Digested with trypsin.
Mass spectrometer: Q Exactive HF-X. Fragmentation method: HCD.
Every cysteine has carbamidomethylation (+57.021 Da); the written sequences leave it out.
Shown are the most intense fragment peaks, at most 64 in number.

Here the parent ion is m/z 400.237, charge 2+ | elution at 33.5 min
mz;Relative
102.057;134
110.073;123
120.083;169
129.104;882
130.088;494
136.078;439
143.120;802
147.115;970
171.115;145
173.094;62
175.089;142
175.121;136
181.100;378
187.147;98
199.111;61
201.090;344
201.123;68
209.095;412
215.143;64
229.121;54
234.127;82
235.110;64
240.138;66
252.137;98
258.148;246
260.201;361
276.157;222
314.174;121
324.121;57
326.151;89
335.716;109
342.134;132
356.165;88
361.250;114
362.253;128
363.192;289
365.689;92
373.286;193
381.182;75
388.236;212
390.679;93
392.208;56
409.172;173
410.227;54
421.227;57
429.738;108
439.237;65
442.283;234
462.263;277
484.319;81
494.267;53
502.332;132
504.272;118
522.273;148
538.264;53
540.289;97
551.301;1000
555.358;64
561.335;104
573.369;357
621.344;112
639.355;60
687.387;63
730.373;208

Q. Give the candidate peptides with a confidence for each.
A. EPAEIIK
Estimated confidence: 99%

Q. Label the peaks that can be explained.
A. 147.115 is y1 | 260.201 is y2 | 373.286 is y3 | 502.332 is y4 | 573.369 is y5 | 335.716 is y6 2+ | 129.104 is y1-H2O | 130.088 is y1-NH3 | 484.319 is y4-H2O | 555.358 is y5-H2O | 209.095 is b2-H2O | 102.057 is a1 | 199.111 is a2 | 314.174 is internal AEI
Probably co-isolated: TSHITVVVSEK/3 at m/z 400.57, with 276.157 is y2 | 326.151 is b3 | 363.192 is y3 | 439.237 is b4 | 462.263 is y4 | 540.289 is b5 | 561.335 is y5 | 639.355 is b6